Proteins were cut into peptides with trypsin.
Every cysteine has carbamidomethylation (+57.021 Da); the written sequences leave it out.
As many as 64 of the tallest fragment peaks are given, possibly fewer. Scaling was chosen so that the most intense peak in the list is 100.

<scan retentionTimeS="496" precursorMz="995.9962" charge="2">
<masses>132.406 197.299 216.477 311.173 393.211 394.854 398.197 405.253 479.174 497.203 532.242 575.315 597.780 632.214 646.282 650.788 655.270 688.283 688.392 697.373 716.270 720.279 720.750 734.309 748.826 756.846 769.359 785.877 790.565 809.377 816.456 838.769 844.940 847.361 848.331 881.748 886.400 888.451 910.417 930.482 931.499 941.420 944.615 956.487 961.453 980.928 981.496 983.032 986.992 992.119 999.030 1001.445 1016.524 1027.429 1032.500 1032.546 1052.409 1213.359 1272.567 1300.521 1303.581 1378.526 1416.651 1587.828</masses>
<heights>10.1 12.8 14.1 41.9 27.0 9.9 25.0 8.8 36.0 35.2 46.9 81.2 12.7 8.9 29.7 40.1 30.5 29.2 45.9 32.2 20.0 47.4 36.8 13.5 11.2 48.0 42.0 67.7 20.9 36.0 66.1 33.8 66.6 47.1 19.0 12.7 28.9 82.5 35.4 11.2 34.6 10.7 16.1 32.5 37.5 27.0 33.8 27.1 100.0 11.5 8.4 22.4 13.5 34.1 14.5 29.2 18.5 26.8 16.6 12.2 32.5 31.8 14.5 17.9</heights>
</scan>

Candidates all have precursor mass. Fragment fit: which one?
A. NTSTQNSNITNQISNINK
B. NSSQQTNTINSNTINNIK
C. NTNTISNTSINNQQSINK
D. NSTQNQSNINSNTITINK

Answer: A, NTSTQNSNITNQISNINK. Series b and y, matched ions: 12 for A, 2 for B, 1 for C and 1 for D.

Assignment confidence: 99%
Peak identities:
986.992  precursor-H2O²⁺
888.451  y_16²⁺
575.315  y_5
844.940  y_15²⁺
816.456  y_7
847.361  b_8
532.242  b_5
688.392  y_6
1303.581  b_12
646.282  b_6
716.270  b_7-NH3
1587.828  y_14
1416.651  b_13
930.482  y_8